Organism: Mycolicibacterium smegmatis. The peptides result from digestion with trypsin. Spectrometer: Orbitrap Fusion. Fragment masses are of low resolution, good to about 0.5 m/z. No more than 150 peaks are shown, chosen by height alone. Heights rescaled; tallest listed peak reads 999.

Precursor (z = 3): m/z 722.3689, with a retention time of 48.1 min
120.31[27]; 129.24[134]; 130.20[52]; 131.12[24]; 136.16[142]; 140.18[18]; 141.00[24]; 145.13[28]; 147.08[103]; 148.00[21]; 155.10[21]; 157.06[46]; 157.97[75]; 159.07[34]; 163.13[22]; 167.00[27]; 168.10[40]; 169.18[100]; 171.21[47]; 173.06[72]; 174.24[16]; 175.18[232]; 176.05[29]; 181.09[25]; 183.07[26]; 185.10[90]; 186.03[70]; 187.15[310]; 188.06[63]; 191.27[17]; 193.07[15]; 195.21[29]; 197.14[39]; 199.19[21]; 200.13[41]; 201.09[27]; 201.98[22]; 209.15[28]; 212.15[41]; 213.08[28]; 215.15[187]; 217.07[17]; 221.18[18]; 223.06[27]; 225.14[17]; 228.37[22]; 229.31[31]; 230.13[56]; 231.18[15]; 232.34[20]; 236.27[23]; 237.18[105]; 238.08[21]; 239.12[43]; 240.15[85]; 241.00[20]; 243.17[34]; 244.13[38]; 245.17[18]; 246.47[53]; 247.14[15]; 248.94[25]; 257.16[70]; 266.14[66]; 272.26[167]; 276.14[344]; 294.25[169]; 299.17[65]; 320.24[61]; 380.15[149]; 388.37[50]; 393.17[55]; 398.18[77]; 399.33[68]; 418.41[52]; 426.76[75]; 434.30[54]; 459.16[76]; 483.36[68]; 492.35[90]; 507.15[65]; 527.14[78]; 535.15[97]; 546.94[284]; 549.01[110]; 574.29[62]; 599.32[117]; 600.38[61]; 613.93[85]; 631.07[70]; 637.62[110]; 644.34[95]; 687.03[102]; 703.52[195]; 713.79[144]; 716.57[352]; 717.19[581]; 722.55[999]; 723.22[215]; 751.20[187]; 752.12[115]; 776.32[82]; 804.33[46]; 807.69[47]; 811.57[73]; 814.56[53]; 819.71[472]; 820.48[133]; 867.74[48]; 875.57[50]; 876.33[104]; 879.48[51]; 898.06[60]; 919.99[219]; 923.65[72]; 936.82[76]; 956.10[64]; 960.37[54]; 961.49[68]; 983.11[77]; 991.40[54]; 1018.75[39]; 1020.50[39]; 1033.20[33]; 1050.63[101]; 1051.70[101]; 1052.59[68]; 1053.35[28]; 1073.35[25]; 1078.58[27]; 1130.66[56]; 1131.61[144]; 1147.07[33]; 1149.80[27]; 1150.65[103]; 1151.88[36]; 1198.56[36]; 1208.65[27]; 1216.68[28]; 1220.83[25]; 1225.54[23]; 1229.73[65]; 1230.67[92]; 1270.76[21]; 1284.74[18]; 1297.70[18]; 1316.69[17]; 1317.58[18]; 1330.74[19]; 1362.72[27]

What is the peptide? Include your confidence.
1. QGAASIHQFEIMPRPPETR (confident)

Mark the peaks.
819.71 y13 2+ | 716.57 precursor-H2O 3+ | 276.14 y2 | 546.94 y13 3+ | 175.18 y1 | 751.20 y12 2+ | 599.32 y5 | 549.01 y9 2+ | 876.33 y14 2+ | 687.03 y11 2+ | 535.15 b10 2+ | 492.35 y8 2+ | 240.15 b3-NH3 | 776.32 b8-NH3 | 398.18 b5-NH3 | 426.76 y7 2+ | 257.16 b3 | 600.38 y5 isotope | 239.12 b3-H2O | 168.10 b2-H2O | 1225.54 y10

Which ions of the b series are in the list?
b3 and b10.